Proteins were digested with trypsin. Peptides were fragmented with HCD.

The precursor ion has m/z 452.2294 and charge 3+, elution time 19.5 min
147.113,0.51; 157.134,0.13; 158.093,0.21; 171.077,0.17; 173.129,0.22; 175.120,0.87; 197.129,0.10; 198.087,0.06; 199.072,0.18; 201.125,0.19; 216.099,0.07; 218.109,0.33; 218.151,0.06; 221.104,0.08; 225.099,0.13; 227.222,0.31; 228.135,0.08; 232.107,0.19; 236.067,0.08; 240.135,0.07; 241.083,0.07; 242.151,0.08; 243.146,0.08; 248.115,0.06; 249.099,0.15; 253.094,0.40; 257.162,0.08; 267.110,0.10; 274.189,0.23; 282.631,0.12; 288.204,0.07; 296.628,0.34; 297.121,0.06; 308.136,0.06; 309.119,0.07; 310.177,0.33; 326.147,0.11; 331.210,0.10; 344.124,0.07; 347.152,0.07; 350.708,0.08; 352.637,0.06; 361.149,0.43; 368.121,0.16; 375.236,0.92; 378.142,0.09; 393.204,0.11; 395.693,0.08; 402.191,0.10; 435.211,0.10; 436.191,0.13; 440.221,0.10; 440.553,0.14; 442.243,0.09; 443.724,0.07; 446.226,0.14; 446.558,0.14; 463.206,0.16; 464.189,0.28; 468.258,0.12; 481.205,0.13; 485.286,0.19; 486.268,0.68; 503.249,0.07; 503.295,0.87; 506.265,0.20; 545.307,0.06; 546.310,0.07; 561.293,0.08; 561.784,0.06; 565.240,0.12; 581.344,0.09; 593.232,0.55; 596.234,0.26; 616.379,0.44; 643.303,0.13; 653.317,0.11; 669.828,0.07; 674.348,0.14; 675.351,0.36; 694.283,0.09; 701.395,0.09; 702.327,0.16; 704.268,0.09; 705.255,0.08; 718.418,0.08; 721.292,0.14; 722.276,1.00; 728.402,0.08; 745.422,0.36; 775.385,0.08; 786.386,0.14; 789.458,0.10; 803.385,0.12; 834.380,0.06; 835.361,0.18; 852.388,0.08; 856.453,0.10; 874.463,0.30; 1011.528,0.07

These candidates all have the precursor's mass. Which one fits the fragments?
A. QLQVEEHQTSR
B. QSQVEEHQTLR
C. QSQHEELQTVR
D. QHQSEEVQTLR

Choice C, QSQHEELQTVR. Totals of matched b and y ions: 2 for A, 5 for B, 11 for C and 5 for D.

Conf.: high, 99%
Matched peaks: 722.276 -> b6-NH3 | 375.236 -> y3 | 503.295 -> y4 | 175.120 -> y1 | 486.268 -> y4-NH3 | 593.232 -> b5-NH3 | 616.379 -> y5 | 361.149 -> b6-H2O++ | 745.422 -> y6 | 296.628 -> b5-H2O++ | 874.463 -> y7 | 464.189 -> b4-NH3 | 274.189 -> y2 | 173.129 -> int. TV-CO | 158.093 -> y1-NH3 | 506.265 -> y8++ | 485.286 -> y4-H2O | 201.125 -> int. TV | 232.107 -> b4-H2O++ | 835.361 -> b7-NH3 | 199.072 -> b2-NH3 | 463.206 -> b4-H2O | 249.099 -> int. HE-H2O | 446.558 -> p-NH3+++ | 721.292 -> b6-H2O | 446.226 -> p-H2O+++ | 326.147 -> b3-H2O | 267.110 -> int. HE | 856.453 -> y7-H2O | 243.146 -> y4-H2O++ | 561.293 -> y9-H2O++ | 852.388 -> b7 | 728.402 -> y6-NH3 | 257.162 -> y2-NH3 | 242.151 -> int. LQ | 1011.528 -> y8 | 216.099 -> b2 | 834.380 -> b7-H2O | 561.784 -> y9-NH3++ | 198.087 -> b2-H2O | 297.121 -> b5-NH3++